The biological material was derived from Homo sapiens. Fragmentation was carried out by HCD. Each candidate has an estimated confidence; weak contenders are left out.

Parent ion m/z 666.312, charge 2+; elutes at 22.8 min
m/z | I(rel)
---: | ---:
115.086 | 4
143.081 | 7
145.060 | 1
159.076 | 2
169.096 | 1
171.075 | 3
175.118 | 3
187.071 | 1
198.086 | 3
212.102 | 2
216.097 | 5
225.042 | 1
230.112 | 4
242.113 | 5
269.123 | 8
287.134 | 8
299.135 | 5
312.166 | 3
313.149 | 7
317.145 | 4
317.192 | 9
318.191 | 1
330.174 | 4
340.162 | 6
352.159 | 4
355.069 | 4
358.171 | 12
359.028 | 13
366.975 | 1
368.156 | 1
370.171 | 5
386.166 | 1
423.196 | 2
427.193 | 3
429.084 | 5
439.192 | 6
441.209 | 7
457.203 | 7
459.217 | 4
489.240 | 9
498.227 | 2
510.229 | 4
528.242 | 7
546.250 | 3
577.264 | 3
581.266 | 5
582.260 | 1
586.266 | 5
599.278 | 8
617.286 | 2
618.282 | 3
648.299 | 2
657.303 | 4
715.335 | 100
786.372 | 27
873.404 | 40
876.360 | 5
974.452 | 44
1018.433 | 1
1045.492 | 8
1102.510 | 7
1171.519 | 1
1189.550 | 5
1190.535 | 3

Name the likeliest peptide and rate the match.
AASGATSAPEGDAAR
Conf.: secure, 99%

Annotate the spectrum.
{"y7": 715.34, "y10": 974.45, "y9": 873.40, "y8": 786.37, "b5": 358.17, "y5": 489.24, "y3": 317.19, "b8-H2O": 599.28, "b4-H2O": 269.12, "y11": 1045.49, "b4": 287.13, "b6-H2O": 441.21, "b7-H2O": 528.24, "b2": 143.08, "y12": 1102.51, "b5-H2O": 340.16, "y13-H2O++": 586.27, "int ASG": 216.10, "y13": 1189.55, "b3": 230.11, "prec-H2O++": 657.30, "a2": 115.09, "int SGAT": 317.15, "a5": 330.17, "b6": 459.22, "y6": 618.28, "b7": 546.25, "y1": 175.12, "int ASG-H2O": 198.09, "int AS": 159.08, "b3-H2O": 212.10, "b8": 617.29, "int EG": 187.07, "int SG": 145.06, "int AP": 169.10}

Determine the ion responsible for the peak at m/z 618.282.
The peak at m/z 618.282 is y6: the last 6 residues (EGDAAR), charge 1+.

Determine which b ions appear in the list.
b2, b3, b4, b5, b6, b7 and b8.